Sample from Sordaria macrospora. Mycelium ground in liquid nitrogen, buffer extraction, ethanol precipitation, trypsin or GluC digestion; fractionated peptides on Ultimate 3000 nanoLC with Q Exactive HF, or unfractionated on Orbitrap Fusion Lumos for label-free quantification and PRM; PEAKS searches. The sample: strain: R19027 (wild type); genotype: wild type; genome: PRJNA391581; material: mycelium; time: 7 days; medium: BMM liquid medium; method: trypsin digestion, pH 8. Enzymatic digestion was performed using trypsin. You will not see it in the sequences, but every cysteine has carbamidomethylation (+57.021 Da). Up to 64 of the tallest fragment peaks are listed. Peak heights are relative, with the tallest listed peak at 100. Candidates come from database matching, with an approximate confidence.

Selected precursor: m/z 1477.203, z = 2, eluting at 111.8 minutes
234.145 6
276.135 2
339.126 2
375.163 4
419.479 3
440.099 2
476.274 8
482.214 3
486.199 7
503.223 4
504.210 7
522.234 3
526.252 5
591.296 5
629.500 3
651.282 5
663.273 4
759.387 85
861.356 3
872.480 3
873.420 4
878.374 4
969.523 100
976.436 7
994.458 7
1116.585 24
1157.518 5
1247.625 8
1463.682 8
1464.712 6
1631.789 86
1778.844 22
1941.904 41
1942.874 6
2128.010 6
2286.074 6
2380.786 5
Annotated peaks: 234.145 y(2)+ +SK | 476.274 y(4)+ +LE | 591.296 y(5)+ +D | 759.387 y(7)+ +PA | 872.480 y(8)+ +L | 969.523 y(9)+ +P | 1116.585 y(10)+ +F | 1247.625 y(11)+ +M | 1463.682 y(13)+ +SE | 1631.789 y(15)+ +PA | 1778.844 y(16)+ +F | 1941.904 y(17)+ +Y | 2128.010 y(19)+ +SV | 2286.074 y(21)+ +GT | 503.223 b(5)-H2O+ | 504.210 b(5)-NH3+ | 651.282 b(6)-NH3+ | 994.458 b(10)-H2O+ | 1157.518 b(11)-H2O+ | 663.273 internal PASEMF
Possible identities:
1. QSASFFGTSVYFPASEMFPLPADLESK: very high, 99%
Chemical formula: C137H197N29O42S | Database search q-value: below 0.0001 | From protein: CENP-V/GFA domain-containing protein (SMACR_01049, A0A8S8ZWY5) | Organism: Sordaria macrospora | Measured neutral mass: 2952.391 Da | Stretches of unproven order: Q1-F6, G7-T8, S9-V10, P13-A14, S15-E16, P21-A22, L24-E25, S26-K27